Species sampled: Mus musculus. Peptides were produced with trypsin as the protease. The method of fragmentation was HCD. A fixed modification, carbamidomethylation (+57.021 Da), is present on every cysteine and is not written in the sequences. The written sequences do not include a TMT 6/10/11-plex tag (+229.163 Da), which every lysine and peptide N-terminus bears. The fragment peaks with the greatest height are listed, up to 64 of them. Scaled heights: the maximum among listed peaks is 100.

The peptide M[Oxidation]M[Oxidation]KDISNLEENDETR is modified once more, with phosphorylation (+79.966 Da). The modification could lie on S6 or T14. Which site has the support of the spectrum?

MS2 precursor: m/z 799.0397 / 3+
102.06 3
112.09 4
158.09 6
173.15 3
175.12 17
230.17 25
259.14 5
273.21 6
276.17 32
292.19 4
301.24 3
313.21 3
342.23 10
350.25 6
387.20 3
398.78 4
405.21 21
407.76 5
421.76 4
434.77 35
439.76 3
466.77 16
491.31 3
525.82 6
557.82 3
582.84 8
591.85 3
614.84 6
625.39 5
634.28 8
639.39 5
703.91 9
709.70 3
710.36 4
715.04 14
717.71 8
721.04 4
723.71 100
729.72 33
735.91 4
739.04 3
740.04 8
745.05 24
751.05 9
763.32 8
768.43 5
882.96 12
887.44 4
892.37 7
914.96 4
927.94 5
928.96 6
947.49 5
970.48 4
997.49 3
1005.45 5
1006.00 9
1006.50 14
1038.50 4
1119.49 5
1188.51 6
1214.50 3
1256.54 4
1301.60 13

Putting the modification on S6 matches y2 at 276.17, y3 at 405.21 and y6 at 763.32; putting it on T14 does not. The site of modification is S6; the peptide is M[Oxidation]M[Oxidation]KDIS[Phospho]NLEENDETR.

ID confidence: 99%
Peak labels: 102.06 [imm. E], 112.09 [imm. R-17], 158.09 [y1-17], 175.12 [y1], 230.17 [cleaved tag], 259.14 [y2-17], 276.17 [y2], 387.20 [y3-18], 405.21 [y3], 634.28 [y5], 763.32 [y6], 887.44 [y13-98^2], 892.37 [y7], 1005.45 [y8], 1119.49 [y9], 1188.51 [y10-98], 1301.60 [y11-98]